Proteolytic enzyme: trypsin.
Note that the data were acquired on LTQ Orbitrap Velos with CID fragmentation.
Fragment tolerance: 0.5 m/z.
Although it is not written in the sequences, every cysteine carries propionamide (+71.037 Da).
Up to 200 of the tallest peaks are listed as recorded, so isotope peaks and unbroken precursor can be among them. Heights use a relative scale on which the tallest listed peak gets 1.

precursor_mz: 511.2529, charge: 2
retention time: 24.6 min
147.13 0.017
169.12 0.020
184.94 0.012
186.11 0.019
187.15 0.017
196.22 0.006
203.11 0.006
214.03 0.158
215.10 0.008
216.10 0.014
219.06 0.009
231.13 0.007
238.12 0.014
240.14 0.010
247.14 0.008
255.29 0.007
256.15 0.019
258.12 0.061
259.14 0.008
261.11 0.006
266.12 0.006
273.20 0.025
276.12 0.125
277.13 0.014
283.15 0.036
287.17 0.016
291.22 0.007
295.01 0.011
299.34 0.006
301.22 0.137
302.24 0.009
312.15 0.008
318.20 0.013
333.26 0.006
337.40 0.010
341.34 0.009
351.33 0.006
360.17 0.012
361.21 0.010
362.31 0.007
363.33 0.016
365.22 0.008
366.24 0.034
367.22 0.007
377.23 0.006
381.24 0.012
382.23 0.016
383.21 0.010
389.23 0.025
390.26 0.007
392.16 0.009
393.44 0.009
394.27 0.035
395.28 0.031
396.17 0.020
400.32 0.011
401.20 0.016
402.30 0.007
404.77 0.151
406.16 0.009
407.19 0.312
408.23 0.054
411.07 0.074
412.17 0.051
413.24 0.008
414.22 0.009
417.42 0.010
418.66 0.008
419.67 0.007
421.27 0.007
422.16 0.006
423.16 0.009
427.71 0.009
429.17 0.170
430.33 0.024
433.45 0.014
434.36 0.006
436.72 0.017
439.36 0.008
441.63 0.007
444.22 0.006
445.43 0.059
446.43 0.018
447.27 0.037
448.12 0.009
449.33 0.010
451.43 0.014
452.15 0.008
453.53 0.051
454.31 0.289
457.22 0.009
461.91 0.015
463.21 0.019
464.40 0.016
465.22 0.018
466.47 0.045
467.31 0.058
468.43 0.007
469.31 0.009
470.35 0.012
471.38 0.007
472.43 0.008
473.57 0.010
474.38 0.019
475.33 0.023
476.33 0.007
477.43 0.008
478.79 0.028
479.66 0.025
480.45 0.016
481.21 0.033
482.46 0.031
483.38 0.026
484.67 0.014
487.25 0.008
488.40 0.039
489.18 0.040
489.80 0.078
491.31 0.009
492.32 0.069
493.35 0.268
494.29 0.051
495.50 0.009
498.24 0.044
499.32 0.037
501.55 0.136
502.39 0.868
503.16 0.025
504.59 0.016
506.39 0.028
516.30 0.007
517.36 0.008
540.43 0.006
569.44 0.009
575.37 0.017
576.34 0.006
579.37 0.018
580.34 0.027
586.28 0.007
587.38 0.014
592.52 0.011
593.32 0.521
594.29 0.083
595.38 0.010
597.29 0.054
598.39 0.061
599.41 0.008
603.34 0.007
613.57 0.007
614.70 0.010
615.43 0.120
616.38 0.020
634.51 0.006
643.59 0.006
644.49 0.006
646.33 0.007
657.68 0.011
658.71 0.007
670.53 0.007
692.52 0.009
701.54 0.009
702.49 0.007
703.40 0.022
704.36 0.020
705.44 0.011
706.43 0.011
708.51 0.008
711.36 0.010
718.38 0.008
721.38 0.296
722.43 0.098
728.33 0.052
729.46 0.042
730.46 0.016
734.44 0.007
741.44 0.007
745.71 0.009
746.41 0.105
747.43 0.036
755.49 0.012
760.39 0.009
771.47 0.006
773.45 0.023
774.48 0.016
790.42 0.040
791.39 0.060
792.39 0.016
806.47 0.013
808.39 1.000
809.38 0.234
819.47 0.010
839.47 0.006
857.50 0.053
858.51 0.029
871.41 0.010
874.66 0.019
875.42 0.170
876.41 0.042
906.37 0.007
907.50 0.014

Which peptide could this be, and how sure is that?
GGVSQSVMEK
Confidence in the match: very strong, 99%

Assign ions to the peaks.
214.03 b3, 258.12 y2-18, 273.20 a4, 276.12 y2, 283.15 b4-18, 301.22 b4, 389.23 y3-18, 390.26 y3-18 iso1, 404.77 y7^2+, 407.19 y3, 408.23 y3 iso1, 429.17 b5, 430.33 b5 iso1, 454.31 y8^2+, 498.24 b6-18, 502.39 precursor-18^2+, 506.39 y4, 593.32 y5, 594.29 y5 iso1, 597.29 b7-18, 598.39 b7-17, 599.41 b7-17 iso1, 615.43 b7, 616.38 b7 iso1, 703.40 y6-18, 721.38 y6, 722.43 y6 iso1, 728.33 b8-18, 746.41 b8, 747.43 b8 iso1, 790.42 y7-18, 791.39 y7-17, 792.39 y7-17 iso1, 808.39 y7, 809.38 y7 iso1, 857.50 b9-18, 875.42 b9, 876.41 b9 iso1